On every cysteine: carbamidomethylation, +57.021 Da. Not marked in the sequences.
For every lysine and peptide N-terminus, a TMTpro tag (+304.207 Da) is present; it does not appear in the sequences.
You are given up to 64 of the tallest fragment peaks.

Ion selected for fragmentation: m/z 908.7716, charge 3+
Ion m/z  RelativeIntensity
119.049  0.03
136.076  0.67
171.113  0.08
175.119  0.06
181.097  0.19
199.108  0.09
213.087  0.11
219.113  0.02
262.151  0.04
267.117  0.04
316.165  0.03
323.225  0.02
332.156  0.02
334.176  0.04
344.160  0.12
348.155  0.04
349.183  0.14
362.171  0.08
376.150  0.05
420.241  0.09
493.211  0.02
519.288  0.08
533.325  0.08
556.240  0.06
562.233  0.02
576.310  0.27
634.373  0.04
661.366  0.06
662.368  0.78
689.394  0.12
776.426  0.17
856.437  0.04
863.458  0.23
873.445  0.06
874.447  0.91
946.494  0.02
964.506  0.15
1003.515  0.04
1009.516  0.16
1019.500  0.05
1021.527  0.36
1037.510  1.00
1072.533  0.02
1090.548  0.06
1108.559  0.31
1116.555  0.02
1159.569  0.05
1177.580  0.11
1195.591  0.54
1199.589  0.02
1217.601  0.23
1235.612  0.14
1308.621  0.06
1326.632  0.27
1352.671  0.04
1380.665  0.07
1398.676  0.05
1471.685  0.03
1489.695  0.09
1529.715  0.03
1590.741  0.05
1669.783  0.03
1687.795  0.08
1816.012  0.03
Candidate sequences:
  DLEPDYPTYMSSGTSSIGGISSR (very strong)
Molecular formula: C110[13C]7H183N27[15N]2O43S
Precursor mass error: +0.3 ppm
Explained intensity: 94%
Cleavages seen: 20 of 22
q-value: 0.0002
Source protein: Protein piccolo (Pclo, Q9JKS6)
Location: 4157-4179
Neutral mass: 2723.293 Da
Fragment ions: 1037.510 [b6], 874.447 [b5], 662.368 [b3], 136.076 [imm. Y], 1195.591 [y13], 1021.527 [y11], 1108.559 [y12], 576.310 [y6], 1326.632 [y14], 1217.601 [b8-H2O], 863.458 [y9], 181.097 [int PT-H2O], 776.426 [y8], 1009.516 [a6], 964.506 [y10], 349.183 [y3], 1235.612 [b8], 344.160 [int YPT-H2O], 689.394 [y7], 213.087 [int PD], 1177.580 [y13-H2O], 1489.695 [y15], 420.241 [b1], 199.108 [int PT], 533.325 [b2], 1687.795 [y17], 519.288 [y5], 362.171 [int YPT], 171.113 [int IG], 1380.665 [b9-H2O], 1308.621 [y14-H2O], 175.119 [y1], 1090.548 [y12-H2O], 1590.741 [y16], 376.150 [int PDY], 1019.500 [b6-H2O], 1398.676 [b9], 634.373 [a3], 856.437 [b5-H2O], 1003.515 [y11-H2O], 262.151 [y2], 1669.783 [y17-H2O], 1529.715 [b10], 1471.685 [y15-H2O], 946.494 [y10-H2O], 332.156 [y3-NH3], 493.211 [int PTYM], 1116.555 [b7-H2O]

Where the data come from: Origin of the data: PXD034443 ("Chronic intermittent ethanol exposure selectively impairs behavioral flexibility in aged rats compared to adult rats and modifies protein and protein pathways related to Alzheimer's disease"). Sample: Rattus norvegicus. Recorded for this sample: material: hippocampus; time: young adult (8 weeks old at start); tmt mix: ethanol gavage and water gavage rats; fraction: 16. Proteins were digested with trypsin. Acquisition was done on Q Exactive HF.